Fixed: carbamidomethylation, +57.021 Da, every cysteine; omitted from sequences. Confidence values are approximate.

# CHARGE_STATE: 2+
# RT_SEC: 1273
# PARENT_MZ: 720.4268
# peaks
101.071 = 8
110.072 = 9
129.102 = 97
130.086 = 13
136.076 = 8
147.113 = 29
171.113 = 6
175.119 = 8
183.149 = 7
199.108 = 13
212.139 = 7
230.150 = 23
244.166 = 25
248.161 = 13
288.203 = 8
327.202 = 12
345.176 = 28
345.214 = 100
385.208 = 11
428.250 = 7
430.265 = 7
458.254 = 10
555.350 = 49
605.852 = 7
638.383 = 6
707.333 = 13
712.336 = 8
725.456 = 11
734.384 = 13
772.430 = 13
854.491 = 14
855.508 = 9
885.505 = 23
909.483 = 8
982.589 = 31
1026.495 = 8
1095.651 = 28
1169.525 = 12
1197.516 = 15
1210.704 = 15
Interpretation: TKDIKEGIPLPTK, 99%
Modified residues: none
Calculated monoisotopic mass: 1438.8395 Da
Bond coverage: 9 of 12
Source protein: Large ribosomal subunit protein uL11m (MRPL11, Q9Y3B7)
Protein positions: 57-69
Observed mass: 1438.839 Da
Peak annotations: 147.113 y1, 248.161 y2, 345.214 y3, 555.350 y5, 725.456 y7, 854.491 y8, 982.589 y9, 1210.704 y11, 605.852 y11^2, 230.150 b2, 345.176 b3, 885.505 b8, 1095.651 b10, 129.102 y1-H2O, 130.086 y1-NH3, 327.202 y3-H2O, 212.139 b2-H2O, 171.113 GI internal, 199.108 PT internal, 428.250 IKEG internal

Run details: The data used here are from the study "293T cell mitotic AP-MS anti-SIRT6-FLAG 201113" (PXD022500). Sample: Homo sapiens. Experimental condition: strain: HEK293T; material: cells; treatment: paclitaxel (mitotic arrest); time: mitosis; medium: DMEM with 10% fetal bovine serum; extract: anti-FLAG immunoprecipitation, in-gel digest. Proteolytic enzyme: trypsin. Mass spectrometer Q Exactive HF, fragmentation HCD.